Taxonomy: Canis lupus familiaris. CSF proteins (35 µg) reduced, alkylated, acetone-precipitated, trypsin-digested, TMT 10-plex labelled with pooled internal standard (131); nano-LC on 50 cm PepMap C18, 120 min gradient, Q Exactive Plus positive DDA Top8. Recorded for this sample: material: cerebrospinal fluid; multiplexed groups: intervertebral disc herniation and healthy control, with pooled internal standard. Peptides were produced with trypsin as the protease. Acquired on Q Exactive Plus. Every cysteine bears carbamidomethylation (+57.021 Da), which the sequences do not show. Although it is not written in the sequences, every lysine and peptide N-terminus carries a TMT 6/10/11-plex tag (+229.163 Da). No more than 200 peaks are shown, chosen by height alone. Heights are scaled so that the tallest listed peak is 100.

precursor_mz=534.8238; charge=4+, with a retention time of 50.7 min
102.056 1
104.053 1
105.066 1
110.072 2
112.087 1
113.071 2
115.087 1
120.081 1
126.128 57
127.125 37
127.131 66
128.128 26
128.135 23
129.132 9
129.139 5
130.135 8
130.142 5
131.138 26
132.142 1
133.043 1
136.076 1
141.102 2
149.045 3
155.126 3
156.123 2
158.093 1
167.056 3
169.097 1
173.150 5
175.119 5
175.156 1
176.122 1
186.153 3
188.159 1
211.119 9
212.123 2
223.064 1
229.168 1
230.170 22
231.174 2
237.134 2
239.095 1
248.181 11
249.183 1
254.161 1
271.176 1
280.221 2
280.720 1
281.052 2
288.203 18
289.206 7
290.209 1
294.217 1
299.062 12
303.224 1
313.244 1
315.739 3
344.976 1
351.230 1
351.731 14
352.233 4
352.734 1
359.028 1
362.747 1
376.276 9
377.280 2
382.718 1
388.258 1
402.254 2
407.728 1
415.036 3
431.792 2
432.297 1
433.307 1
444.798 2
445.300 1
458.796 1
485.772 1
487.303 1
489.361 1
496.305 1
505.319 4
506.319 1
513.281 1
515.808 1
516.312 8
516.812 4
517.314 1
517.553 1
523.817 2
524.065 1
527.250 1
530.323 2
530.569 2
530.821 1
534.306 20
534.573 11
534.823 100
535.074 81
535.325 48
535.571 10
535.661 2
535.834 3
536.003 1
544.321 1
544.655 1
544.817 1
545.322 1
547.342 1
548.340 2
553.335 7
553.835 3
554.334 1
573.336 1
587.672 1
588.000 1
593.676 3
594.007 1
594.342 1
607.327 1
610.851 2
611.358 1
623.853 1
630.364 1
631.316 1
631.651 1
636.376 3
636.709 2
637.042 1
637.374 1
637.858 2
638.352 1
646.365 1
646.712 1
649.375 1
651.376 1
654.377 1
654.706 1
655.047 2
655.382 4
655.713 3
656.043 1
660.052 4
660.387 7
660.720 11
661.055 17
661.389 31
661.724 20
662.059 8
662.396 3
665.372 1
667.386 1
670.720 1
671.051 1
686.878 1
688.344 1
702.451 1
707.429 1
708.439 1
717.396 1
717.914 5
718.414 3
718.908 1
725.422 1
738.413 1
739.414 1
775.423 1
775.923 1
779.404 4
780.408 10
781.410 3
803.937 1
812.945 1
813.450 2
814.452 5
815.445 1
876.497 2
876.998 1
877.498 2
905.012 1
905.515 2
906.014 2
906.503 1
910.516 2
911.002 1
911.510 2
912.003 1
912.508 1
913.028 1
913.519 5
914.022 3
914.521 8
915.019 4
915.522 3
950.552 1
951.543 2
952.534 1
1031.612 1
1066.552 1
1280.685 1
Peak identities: 376.276 is y1 +K | 505.319 is y2 +E | 431.792 is y3 2+ +K | 496.305 is y4 2+ +E | 553.335 is y5 2+ +N | 610.851 is y6 2+ +D | 667.386 is y7 2+ +L | 717.914 is y8 2+ +T | 775.423 is y9 2+ +D | 294.217 is b1 2+ +K | 702.451 is b2 +D | 351.731 is b2 2+ | 402.254 is b3 2+ +T | 458.796 is b4 2+ +L | 1031.612 is b5 +D | 516.312 is b5 2+ | 573.336 is b6 2+ +N | 637.858 is b7 2+ +E | 587.672 is b9 3+ +KE | 487.303 is y2-H2O | 530.323 is prec-H2O 4+ | 530.569 is prec-NH3 4+ | 534.823 is prec 4+ | 102.056 is imm E | 230.170 is cleaved tag | 126.128 is reporter | 127.125 is reporter | 127.131 is reporter | 128.128 is reporter | 128.135 is reporter | 129.132 is reporter | 129.139 is reporter | 130.135 is reporter | 130.142 is reporter | 131.138 is reporter | 132.142 is reporter 13C | 231.174 is cleaved tag 13C | 352.233 is b2 2+ 13C | 352.734 is b2 2+ 13C2 | 377.280 is y1 13C | 432.297 is y3 2+ 13C | 506.319 is y2 13C | 516.812 is b5 2+ 13C | 517.314 is b5 2+ 13C2 | 530.821 is prec-NH3 4+ 13C | 535.074 is prec 4+ 13C | 535.325 is prec 4+ 13C2 | 535.571 is prec 4+ 13C3 | 553.835 is y5 2+ 13C | 554.334 is y5 2+ 13C2 | 611.358 is y6 2+ 13C | 718.414 is y8 2+ 13C | 775.923 is y9 2+ 13C
Leading candidate: KDTLDNEKEK
Confidence in the match: 99%
Alternatives: nothing close
Calculated mass: 2135.2609 Da | Explained intensity: 61% | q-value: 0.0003 | Precursor neutral mass: 2135.266 Da | Order not fixed by the main ion series: none